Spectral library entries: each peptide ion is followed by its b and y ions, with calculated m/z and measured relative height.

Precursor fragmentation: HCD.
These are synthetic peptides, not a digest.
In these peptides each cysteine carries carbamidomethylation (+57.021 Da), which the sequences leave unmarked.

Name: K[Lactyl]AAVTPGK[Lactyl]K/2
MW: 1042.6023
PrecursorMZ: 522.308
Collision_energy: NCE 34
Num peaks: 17
147.1128 75 y1
251.1552 3 y4²⁺
272.1605 330 b2
301.6790 4 y5²⁺
343.1976 591 b3
347.2289 89 y2
404.2504 93 y3
442.2660 47 b4
449.2556 3 b8²⁺
501.3031 999 y4
543.3137 37 b5
602.3508 391 y5
697.3879 22 b7
701.4192 214 y6
772.4564 738 y7
843.4935 360 y8
897.5040 6 b8

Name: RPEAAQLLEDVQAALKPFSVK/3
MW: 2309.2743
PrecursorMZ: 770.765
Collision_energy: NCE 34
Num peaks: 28
147.1128 247 y1
263.1426 51 b5²⁺
327.1719 198 b6²⁺
333.2133 66 y3
353.2183 47 y6²⁺
383.7140 240 b7²⁺
440.2560 166 b8²⁺
504.7773 59 b9²⁺
525.2780 95 b5
562.2908 240 b10²⁺
577.3344 741 y5
611.8250 49 b11²⁺
653.3365 551 b6
705.4294 226 y6
711.3728 149 b13²⁺
766.4206 674 b7
818.5134 202 y7
867.4809 54 b16²⁺
879.5047 269 b8
889.5505 233 y8
960.5877 438 y9
1008.5472 191 b9
1088.6462 285 y10
1123.5742 999 b10
1222.6426 232 b11
1302.7416 60 y12
1421.7383 71 b13
1492.7754 80 b14

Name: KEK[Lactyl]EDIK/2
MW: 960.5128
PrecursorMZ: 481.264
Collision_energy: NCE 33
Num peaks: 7
147.1128 731 y1
258.1448 310 b2
260.1969 999 y2
375.2238 292 y3
504.2664 309 y4
704.3825 776 y5
815.4146 284 b6